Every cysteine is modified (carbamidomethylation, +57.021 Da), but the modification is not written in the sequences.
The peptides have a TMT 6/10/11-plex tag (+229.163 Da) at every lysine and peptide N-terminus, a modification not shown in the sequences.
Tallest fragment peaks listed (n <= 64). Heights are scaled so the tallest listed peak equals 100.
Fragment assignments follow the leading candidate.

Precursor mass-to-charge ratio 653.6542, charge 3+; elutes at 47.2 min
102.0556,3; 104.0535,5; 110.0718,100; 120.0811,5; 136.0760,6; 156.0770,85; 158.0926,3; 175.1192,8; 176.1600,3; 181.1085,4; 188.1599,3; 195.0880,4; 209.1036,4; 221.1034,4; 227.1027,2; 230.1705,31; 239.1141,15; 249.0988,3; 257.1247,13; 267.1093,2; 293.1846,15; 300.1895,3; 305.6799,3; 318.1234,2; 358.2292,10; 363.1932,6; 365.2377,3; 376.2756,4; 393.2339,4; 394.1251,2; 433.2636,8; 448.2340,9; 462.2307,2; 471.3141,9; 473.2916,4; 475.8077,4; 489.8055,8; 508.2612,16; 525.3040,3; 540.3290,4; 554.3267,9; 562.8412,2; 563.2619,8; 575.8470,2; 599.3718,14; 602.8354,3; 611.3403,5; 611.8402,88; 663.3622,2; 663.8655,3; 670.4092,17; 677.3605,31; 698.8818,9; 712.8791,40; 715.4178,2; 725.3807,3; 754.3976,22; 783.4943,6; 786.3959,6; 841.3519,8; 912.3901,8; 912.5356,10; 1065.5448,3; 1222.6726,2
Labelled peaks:
  156.08 y1+
  257.12 y2+
  393.23 b1+
  508.26 b2+
  433.26 b3++
  489.81 b4++
  554.33 b5++
  1222.67 b6+
  611.84 b6++
  677.36 b7++
  712.88 b8++
  786.40 b9++
  239.11 y2-H2O+
  602.84 b6-H2O++
  365.24 a1+
  473.29 int(DK)
  715.42 int(DKIE)
  102.06 imm(E)
  104.05 imm(M)
  110.07 imm(H)
  136.08 imm(Y)
  230.17 intact tag
Match: YDKIEDMAM[Oxidation]MTH
How sure: 0.90
Alternatives: YDKIEDMAMM[Oxidation]TH (0.05)
Chemical formula: C78[13C]8H137N17[15N]2O26S3
Monoisotopic mass: 1957.9353 Da
Error: +2.8 ppm
Specificity: one end was not made by the enzyme
Order not fixed by the main ion series: none

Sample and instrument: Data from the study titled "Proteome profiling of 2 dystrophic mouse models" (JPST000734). The sample was prepared from Mus musculus. Experimental condition: strain: C57BL/6 background; material: tibialis anterior muscle; health: mixed: healthy and Duchenne muscular dystrophy models; time: 16 weeks of age; multiplexed genotypes: wild type, mdx, mdx52 (3 mice each); fraction: IEF fraction 47. Digestion protease: trypsin. The mass spectrometer used was Q Exactive, with HCD as the fragmentation method.